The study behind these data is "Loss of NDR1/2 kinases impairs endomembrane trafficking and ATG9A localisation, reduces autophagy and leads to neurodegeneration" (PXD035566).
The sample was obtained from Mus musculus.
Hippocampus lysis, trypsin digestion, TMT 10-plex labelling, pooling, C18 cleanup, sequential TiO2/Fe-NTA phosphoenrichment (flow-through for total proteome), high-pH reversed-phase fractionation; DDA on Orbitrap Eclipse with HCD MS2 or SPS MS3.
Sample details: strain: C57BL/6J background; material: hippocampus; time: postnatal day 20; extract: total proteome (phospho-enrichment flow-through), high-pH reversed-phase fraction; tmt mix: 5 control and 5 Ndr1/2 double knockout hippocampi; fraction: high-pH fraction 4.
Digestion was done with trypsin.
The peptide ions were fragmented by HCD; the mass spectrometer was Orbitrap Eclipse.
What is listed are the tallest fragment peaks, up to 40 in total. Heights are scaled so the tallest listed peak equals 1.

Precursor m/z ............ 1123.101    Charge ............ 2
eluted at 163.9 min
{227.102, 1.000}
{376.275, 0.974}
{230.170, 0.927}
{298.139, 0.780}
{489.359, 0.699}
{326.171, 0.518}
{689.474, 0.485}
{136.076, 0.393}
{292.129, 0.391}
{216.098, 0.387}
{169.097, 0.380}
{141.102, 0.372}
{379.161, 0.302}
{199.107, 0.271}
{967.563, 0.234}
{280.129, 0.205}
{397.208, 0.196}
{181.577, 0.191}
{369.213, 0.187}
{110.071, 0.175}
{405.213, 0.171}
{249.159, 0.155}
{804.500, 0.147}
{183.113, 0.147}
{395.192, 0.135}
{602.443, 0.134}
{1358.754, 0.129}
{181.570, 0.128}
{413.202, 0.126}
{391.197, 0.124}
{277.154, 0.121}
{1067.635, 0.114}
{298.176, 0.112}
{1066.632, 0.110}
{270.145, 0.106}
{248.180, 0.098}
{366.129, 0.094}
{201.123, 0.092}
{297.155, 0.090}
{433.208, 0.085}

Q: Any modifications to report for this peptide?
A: Yes. What should be reported: a TMT 6/10/11-plex tag on K17.

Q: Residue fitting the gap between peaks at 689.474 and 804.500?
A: A difference of 115.026 is observed; it matches aspartate (D), residue mass 115.027.

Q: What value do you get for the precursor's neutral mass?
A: Applying (m/z − 1.00728) × 2 yields 2244.187 Da.

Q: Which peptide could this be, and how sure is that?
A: APEVSQYIYQVYDSILK(tmt) (prob. 99%)

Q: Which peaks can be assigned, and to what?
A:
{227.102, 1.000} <internal PE>
{376.275, 0.974} <y1>
{230.170, 0.927} <whole tag>
{298.139, 0.780} <b3>
{489.359, 0.699} <y2>
{326.171, 0.518} <internal PEV>
{689.474, 0.485} <y4>
{136.076, 0.393} <imm Y>
{292.129, 0.391} <internal QY>
{216.098, 0.387} <internal SQ>
{169.097, 0.380} <b2>
{141.102, 0.372} <a2>
{379.161, 0.302} <internal SQY>
{199.107, 0.271} <internal PE-CO>
{967.563, 0.234} <y6>
{280.129, 0.205} <b3-H2O>
{397.208, 0.196} <b4>
{181.577, 0.191} <n/a>
{369.213, 0.187} <a4>
{110.071, 0.175} <n/a>
{405.213, 0.171} <internal QYI>
{249.159, 0.155} <internal YI-CO>
{804.500, 0.147} <y5>
{183.113, 0.147} <internal SI-H2O>
{395.192, 0.135} <n/a>
{602.443, 0.134} <y3>
{1358.754, 0.129} <n/a>
{181.570, 0.128} <n/a>
{413.202, 0.126} <internal PEVS>
{391.197, 0.124} <internal YQV>
{277.154, 0.121} <internal YI>
{1067.635, 0.114} <y7 M+1>
{298.176, 0.112} <n/a>
{1066.632, 0.110} <y7>
{270.145, 0.106} <a3>
{248.180, 0.098} <n/a>
{366.129, 0.094} <internal YDS>
{201.123, 0.092} <internal SI>
{297.155, 0.090} <n/a>
{433.208, 0.085} <n/a>